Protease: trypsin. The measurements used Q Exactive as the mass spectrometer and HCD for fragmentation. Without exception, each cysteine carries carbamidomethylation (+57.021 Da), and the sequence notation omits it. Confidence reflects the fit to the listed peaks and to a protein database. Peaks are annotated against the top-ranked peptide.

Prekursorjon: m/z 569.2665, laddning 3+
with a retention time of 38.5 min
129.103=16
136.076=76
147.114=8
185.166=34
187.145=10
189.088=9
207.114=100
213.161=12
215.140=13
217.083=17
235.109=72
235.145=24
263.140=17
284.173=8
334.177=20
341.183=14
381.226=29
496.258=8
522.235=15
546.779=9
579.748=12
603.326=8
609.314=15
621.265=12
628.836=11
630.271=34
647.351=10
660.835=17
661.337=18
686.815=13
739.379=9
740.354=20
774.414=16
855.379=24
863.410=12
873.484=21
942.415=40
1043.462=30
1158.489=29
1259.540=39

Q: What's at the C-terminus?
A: Lysine, K.

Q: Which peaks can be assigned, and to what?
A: 129.103 -> y1-H2O; 136.076 -> imm(Y); 147.114 -> y1; 185.166 -> int. VI-CO; 187.145 -> int. IT-CO; 189.088 -> int. TS; 207.114 -> a2; 213.161 -> int. VI; 215.140 -> int. IT; 217.083 -> int. TD; 235.109 -> b2; 235.145 -> int. YV-CO; 263.140 -> int. YV; 284.173 -> y2; 334.177 -> b3; 381.226 -> y3; 522.235 -> y9++; 579.748 -> y10++; 609.314 -> y5; 621.265 -> y11-H2O++; 630.271 -> y11++; 686.815 -> y12++; 740.354 -> y6; 855.379 -> y7; 942.415 -> y8; 1043.462 -> y9; 1158.489 -> y10; 1259.540 -> y11

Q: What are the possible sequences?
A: AYVITDTSDMNNPHK
Probability correct: 99%